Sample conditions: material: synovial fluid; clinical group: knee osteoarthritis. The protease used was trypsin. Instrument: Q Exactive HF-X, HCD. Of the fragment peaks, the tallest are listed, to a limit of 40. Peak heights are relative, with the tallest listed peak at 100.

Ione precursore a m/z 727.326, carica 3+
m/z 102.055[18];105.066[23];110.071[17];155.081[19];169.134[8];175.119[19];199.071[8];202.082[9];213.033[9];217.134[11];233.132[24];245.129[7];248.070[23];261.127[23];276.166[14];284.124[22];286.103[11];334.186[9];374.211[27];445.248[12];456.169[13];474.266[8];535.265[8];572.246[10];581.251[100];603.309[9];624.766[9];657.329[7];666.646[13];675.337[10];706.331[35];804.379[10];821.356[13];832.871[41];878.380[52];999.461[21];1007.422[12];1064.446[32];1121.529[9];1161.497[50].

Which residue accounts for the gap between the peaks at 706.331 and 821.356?
The difference is 115.025, which corresponds to aspartate (D), residue mass 115.027.

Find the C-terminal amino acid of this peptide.
Arginine [R].

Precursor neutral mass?
With 1.00728 as the proton mass, (m/z − 1.00728) × 3 = 2178.956 Da.

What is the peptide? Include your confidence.
M[+15.9949]LLATEEQSPGEGDGNC[+57.0215]VTR
How sure: confident

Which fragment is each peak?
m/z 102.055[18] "Imm-E";105.066[23] "unknown";110.071[17] "unknown";155.081[19] "int. PG";169.134[8] "unknown";175.119[19] "y1";199.071[8] "unknown";202.082[9] "unknown";213.033[9] "unknown";217.134[11] "unknown";233.132[24] "a2";245.129[7] "unknown";248.070[23] "unknown";261.127[23] "b2";276.166[14] "y2";284.124[22] "int. PGE";286.103[11] "unknown";334.186[9] "unknown";374.211[27] "b3";445.248[12] "b4";456.169[13] "int. PGEGD";474.266[8] "unknown";535.265[8] "y4";572.246[10] "y11-H2O++";581.251[100] "y11++";603.309[9] "unknown";624.766[9] "y12++";657.329[7] "b6-H2O";666.646[13] "unknown";675.337[10] "b6";706.331[35] "y6";804.379[10] "b7";821.356[13] "y7";832.871[41] "unknown";878.380[52] "y8";999.461[21] "unknown";1007.422[12] "y9";1064.446[32] "y10";1121.529[9] "unknown";1161.497[50] "y11".

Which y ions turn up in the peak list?
y1, y2, y4, y6, y7, y8, y9, y10, y11 and y12.

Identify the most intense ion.
That peak, m/z 581.251, is y11++: the last 11 residues (PGEGDGNCVTR), charge 2+.